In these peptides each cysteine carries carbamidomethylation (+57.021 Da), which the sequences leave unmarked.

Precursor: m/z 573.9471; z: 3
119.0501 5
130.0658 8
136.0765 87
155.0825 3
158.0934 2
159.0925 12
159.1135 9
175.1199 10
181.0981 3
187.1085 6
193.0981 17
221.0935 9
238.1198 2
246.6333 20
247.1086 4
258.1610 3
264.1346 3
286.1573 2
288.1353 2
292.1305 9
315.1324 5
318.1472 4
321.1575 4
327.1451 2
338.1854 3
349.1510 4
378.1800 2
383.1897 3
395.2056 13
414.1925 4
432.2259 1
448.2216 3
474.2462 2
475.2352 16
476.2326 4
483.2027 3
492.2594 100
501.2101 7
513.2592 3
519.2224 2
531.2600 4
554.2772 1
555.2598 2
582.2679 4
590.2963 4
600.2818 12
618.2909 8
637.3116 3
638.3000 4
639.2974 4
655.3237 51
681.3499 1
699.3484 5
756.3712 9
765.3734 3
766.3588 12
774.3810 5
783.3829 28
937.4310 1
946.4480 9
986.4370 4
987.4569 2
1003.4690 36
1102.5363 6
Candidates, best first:
#1 VSSGTWVGYQYPGYR [0.99]
Mods: none | Elemental formula: C80H110N20O23 | Precursor mass error: +8.2 ppm | Bonds covered: 10 of 14 | Protein match: Beta-crystallin B1 (CRYBB1, P53674) | Organism: Homo sapiens
Identified fragments: 175.1199: y1, 338.1854: y2, 395.2056: y3, 492.2594: y4, 246.6333: y4++, 655.3237: y5, 783.3829: y6, 946.4480: y7, 1003.4690: y8, 1102.5363: y9, 187.1085: b2, 618.2909: b6, 774.3810: b8, 158.0934: y1-NH3, 321.1575: y2-NH3, 378.1800: y3-NH3, 474.2462: y4-H2O, 475.2352: y4-NH3, 238.1198: y4-NH3++, 638.3000: y5-NH3, 766.3588: y6-NH3, 986.4370: y8-NH3, 600.2818: b6-H2O, 699.3484: b7-H2O, 756.3712: b8-H2O, 159.1135: a2, 590.2963: a6, 155.0825: internal PG, 193.0981: internal GY-CO, 221.0935: internal GY, 258.1610: internal WV-CO, 264.1346: internal YQ-CO, 286.1573: internal WV, 288.1353: internal TW, 292.1305: internal YQ, 318.1472: internal YPG, 349.1510: internal GYQ, 448.2216: internal VGYQ, 136.0765: Y immonium, 159.0925: W immonium

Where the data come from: The analysed material came from Homo sapiens. Enzymatic digestion was performed using trypsin. Fragmentation | HCD.